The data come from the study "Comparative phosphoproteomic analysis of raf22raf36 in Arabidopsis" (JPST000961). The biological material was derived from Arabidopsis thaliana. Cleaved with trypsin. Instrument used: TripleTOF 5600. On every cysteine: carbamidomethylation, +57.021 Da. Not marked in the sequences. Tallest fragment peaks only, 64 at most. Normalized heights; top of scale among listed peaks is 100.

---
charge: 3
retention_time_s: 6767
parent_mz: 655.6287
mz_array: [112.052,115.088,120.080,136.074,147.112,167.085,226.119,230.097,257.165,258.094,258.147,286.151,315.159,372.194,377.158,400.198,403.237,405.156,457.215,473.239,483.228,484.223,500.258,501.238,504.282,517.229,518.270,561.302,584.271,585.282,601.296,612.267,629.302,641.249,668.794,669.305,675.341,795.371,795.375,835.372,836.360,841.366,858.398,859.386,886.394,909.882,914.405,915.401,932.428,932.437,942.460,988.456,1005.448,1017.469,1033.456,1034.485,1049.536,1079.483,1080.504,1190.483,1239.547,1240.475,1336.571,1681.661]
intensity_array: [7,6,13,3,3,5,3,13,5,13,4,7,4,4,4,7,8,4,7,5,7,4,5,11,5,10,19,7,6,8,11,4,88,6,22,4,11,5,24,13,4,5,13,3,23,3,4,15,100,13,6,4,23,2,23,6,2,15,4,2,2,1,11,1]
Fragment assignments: {"y1": 147.112, "y4": 403.237, "y5": 504.282, "y6": 561.302, "y7": 675.341, "y8": 835.372, "y9": 932.428, "y10": 1079.483, "y11": 1239.547, "y12": 1336.571, "y12(2+)": 668.794, "b2": 286.151, "b3": 400.198, "b4": 501.238, "b5": 629.302, "b5(2+)": 315.159, "b7": 886.394, "b8": 1033.456, "b8(2+)": 517.229, "b16(2+)": 909.882, "y2-17": 258.147, "y9-18": 914.405, "y9-17": 915.401, "b4-18": 483.228, "b4-17": 484.223, "b5-17": 612.267, "a3": 372.194, "int. QP": 226.119, "int. PC-28": 230.097, "int. PC": 258.094, "Imm-F": 120.080}
Candidate sequences:
* RENTQPCFPCNGTGAQK, 0.99
Elemental formula: C79H125N27O28S2 | Calculated monoisotopic mass: 1963.8629 Da | Precursor mass error: +0.7 ppm | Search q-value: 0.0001 | Observed mass: 1963.864 Da | Residues whose order the peaks leave open: R1-E2, G14-Q16